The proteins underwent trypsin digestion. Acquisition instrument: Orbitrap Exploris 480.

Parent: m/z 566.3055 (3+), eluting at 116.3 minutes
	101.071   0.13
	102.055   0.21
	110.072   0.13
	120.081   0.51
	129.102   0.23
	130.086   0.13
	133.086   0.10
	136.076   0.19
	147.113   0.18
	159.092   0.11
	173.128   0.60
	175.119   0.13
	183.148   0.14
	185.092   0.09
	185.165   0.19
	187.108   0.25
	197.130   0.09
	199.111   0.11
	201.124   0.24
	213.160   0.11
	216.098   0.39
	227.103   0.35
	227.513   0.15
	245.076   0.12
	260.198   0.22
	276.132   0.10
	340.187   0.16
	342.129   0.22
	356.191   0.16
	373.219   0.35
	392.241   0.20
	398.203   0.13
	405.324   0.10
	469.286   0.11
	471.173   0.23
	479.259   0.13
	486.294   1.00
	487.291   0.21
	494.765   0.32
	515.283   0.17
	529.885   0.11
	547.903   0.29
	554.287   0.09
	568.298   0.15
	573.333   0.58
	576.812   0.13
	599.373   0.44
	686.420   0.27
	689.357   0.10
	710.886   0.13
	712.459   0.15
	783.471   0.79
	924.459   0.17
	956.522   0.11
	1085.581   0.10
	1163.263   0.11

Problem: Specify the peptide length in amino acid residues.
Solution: 15 amino acid residues.

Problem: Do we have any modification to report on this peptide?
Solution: No, there is none to report.

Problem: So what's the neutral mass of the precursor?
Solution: First m/z − 1.00728, then × 3: 1695.895 Da.

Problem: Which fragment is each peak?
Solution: {"147.113": "y1", "260.198": "y2", "486.294": "y4", "599.373": "y5", "712.459": "y6", "956.522": "y8", "1085.581": "y9", "201.124": "b2", "515.283": "b5", "129.102": "y1-H2O", "130.086": "y1-NH3", "398.203": "b4-H2O", "173.128": "a2", "487.291": "a5", "340.187": "int(LPE)", "342.129": "int(PED)", "471.173": "int(PEDE)", "101.071": "imm(Q)", "102.055": "imm(E)"}

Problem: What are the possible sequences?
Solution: SLSQVPEDEILPELK
Reliability: 99%

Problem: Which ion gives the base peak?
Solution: Ion: y4. m/z: 486.294. Corresponds to the last 4 residues (PELK), charge 1+.